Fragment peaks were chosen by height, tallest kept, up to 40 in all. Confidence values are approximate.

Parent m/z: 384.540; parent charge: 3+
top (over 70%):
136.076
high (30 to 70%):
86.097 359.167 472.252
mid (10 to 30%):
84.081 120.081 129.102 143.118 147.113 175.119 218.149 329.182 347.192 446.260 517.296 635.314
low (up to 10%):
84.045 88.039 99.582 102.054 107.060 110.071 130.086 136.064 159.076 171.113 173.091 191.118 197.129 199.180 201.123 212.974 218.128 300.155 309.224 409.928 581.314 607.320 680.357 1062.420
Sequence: RSDLYAVEAK
How sure: 99%
PTMs: none
Chemical formula: C50H82N14O17
Monoisotopic mass: 1150.5982 Da
Explained intensity: 83%
Protein match: Omega-amidase NIT2 (NIT2, A0A3Q1N1V2)
Organism: Bos taurus
Precursor neutral mass: 1150.598 Da
Annotated peaks:
y(1)+ 147.11
y(2)+ 218.15
y(3)+ 347.19
y(4)+ 446.26
y(5)+ 517.30
y(6)+ 680.36
b(3)+ 359.17
b(4)+ 472.25
b(5)+ 635.31
y(1)-H2O+ 129.10
y(1)-NH3+ 130.09
y(2)-NH3+ 201.12
y(3)-H2O+ 329.18
a(5)+ 607.32
internal AV-CO 143.12
internal AV 171.11
internal AVE 300.16
immonium E-H2O 84.05
immonium K-NH3 84.08
immonium L/I 86.10
immonium D 88.04
immonium E 102.05
immonium Y 136.08

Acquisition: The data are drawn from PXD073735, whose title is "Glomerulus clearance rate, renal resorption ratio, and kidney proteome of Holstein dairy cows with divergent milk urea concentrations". The specimen is from Bos taurus. Sample details: strain: German Holstein; material: kidney cortex and medulla; medium: total mixed ration, 15% crude protein. The proteins were cleaved with trypsin. Instrument of acquisition: Q Exactive HF.